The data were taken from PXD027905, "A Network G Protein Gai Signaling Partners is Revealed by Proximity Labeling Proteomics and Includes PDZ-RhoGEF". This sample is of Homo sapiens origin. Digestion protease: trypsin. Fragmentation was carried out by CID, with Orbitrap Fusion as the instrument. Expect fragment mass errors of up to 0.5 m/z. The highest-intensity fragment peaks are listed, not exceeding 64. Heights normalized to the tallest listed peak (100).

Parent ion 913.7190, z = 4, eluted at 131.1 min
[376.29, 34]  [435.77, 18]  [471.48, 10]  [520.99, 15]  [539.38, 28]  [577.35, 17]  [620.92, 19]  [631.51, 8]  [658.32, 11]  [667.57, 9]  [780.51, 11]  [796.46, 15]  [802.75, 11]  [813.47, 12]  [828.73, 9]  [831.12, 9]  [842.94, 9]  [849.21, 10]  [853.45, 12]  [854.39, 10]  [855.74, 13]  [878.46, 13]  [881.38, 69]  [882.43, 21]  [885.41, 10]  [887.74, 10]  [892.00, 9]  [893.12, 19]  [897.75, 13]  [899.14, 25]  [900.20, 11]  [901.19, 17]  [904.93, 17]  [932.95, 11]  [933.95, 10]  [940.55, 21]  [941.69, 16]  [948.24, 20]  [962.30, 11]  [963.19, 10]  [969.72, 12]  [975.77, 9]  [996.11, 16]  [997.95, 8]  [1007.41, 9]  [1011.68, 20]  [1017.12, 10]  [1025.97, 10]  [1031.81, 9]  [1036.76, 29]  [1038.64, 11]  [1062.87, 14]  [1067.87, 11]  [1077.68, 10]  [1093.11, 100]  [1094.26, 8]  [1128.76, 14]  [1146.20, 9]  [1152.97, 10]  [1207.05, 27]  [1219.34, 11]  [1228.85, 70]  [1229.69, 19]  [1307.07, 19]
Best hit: [TMT6plex]-GTLQLAGAVISPSDEDSHTFTVNAASGEQYK[TMT6plex] 90%
Mods: a TMT 6/10/11-plex tag on the N-terminus and a TMT 6/10/11-plex tag on K31
Molecular formula: C153[13C]8H253N39[15N]2O55
Error: -0.0 ppm
Share of listed intensity explained: 22%
Bond coverage: 10 of 30
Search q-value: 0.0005
Protein: Oxysterol-binding protein-related protein 11 (OSBPL11, Q9BXB4)
Order not shown by the fragments: G1-A6, G7-F20, T21-V22, N23-A24
Interpreted peaks:
376.29,y1
539.38,y2
667.57,y3
796.46,y4
813.47,b6
853.45,y5
940.55,y6
1011.68,y7
1128.76,b20++
1228.85,b22++